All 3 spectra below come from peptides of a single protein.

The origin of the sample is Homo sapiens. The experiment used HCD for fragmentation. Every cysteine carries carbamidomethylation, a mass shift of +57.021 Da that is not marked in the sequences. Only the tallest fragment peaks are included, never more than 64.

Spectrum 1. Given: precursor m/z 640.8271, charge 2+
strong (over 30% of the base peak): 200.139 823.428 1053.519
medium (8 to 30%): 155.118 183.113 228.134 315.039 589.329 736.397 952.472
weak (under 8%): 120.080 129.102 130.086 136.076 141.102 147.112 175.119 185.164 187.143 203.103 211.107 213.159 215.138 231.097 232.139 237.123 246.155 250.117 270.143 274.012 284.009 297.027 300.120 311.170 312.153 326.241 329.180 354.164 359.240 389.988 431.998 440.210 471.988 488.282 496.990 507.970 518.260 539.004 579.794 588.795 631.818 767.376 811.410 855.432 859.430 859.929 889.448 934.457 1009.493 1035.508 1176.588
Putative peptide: NITESFTELAR
Posterior probability: 0.99
Fragment ions: 1053.52 y9; 200.14 a2; 823.43 y7; 952.47 y8; 228.13 b2; 736.40 y6; 589.33 y5; 175.12 y1; 329.18 b3; 231.10 int TE; 311.17 b3-H2O; 359.24 y3; 488.28 y4; 203.10 int TE-CO; 120.08 Imm-F; 246.16 y2; 187.14 int IT-CO; 211.11 b2-NH3; 934.46 y8-H2O; 215.14 int IT; 440.21 b4-H2O; 631.82 prec-H2O++; 518.26 y9-H2O++; 312.15 b3-NH3

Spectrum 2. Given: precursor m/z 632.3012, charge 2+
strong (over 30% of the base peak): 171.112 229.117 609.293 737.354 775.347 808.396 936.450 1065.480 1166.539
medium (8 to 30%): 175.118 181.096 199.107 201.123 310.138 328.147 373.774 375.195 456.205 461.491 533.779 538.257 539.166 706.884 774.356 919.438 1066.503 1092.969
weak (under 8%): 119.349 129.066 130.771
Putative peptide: PTEQAQAYAER
Posterior probability: 0.99
Fragment ions: 808.40 y7; 1065.48 y9; 609.29 y5; 737.35 y6; 1166.54 y10; 936.45 y8; 171.11 a2; 538.26 y4; 310.14 b3-H2O; 181.10 b2-H2O; 375.20 y3; 199.11 b2; 328.15 b3; 456.21 b4; 175.12 y1

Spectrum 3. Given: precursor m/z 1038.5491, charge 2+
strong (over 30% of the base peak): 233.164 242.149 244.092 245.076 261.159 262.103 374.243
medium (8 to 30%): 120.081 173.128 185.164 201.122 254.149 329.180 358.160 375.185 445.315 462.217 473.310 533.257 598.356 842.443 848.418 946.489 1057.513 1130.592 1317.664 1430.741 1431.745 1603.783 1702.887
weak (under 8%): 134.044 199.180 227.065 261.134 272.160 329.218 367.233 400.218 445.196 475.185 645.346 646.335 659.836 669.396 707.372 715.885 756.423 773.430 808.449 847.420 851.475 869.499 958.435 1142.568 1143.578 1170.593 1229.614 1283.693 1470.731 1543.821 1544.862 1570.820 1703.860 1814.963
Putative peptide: FLLVGDSDVGKGEILASLQD
Posterior probability: 0.99
Fragment ions: 261.16 b2; 374.24 b3; 262.10 y2; 244.09 y2-H2O; 245.08 y2-NH3; 233.16 a2; 242.15 int LQ; 473.31 b4; 1431.75 y14; 1430.74 b14; 946.49 b9; 1317.66 b13; 375.19 y3; 1603.78 y16; 445.32 a4; 462.22 y4; 173.13 int SL-CO; 201.12 int SL; 254.15 int LAS-H2O; 120.08 Imm-F; 1130.59 y11; 358.16 y3-NH3; 533.26 y5; 842.44 b17-H2O++; 329.18 int SLQ; 400.22 int DVGK; 707.37 b14-NH3++; 1814.96 b18; 715.89 b14++; 134.04 y1; 646.34 y6; 1543.82 b15; 272.16 int LAS; 847.42 b8; 1170.59 b12-H2O; 445.20 y4-NH3

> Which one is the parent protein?
Ras-related protein Rab-40B (RAB40B, Q12829).

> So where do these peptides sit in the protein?
FLLVGDSDVGKGEILASLQD (17-36), PTEQAQAYAER (137-147), NITESFTELAR (162-172).

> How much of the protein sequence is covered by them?
The protein has 278 residues and they cover 42 of them (15%).